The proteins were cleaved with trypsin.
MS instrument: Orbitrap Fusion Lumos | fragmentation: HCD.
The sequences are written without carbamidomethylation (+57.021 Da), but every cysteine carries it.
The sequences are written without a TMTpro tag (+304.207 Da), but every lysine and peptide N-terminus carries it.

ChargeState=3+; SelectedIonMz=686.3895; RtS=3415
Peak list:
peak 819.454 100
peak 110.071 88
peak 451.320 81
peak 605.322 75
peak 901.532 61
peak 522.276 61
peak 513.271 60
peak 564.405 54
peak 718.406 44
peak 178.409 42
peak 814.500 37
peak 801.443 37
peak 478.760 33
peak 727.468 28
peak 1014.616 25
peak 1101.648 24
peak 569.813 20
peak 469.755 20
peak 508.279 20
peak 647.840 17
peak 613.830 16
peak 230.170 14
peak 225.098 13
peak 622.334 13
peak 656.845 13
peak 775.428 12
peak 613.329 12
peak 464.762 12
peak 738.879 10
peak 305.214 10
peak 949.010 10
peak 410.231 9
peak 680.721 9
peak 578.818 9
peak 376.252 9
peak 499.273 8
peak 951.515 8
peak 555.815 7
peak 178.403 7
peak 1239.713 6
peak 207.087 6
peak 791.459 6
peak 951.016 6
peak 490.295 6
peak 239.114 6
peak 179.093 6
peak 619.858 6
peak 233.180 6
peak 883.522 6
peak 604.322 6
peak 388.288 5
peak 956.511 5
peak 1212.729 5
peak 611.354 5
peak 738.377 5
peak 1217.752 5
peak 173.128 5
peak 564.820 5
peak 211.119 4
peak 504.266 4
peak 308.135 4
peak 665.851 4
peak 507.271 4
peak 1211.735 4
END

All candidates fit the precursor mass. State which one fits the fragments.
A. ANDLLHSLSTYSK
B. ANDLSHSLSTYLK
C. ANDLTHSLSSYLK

Answer: C
The b and y ions that match come to 6 for A, 8 for B and 19 for C.

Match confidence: 99%
Annotation: 110.071 Imm-H | 207.087 HS-H2O internal | 211.119 TH-CO internal | 225.098 HS internal | 239.114 TH internal | 305.214 whole tag | 376.252 b1 | 451.320 y1 | 469.755 b6-H2O++ | 478.760 b6++ | 490.295 b2 | 513.271 b7-H2O++ | 522.276 b7++ | 564.405 y2 | 569.813 b8-H2O++ | 578.818 b8++ | 605.322 b3 | 613.329 b9-H2O++ | 613.830 b9-H2O++ isotope | 619.858 y8++ | 622.334 b9++ | 656.845 b10-H2O++ | 665.851 b10++ | 680.721 precursor-NH3+++ | 718.406 b4 | 727.468 y3 | 738.377 b11-H2O++ | 775.428 y11-H2O++ | 791.459 a5 | 801.443 b5-H2O | 814.500 y4 | 819.454 b5 | 883.522 y5-H2O | 901.532 y5 | 956.511 b6 | 1014.616 y6 | 1101.648 y7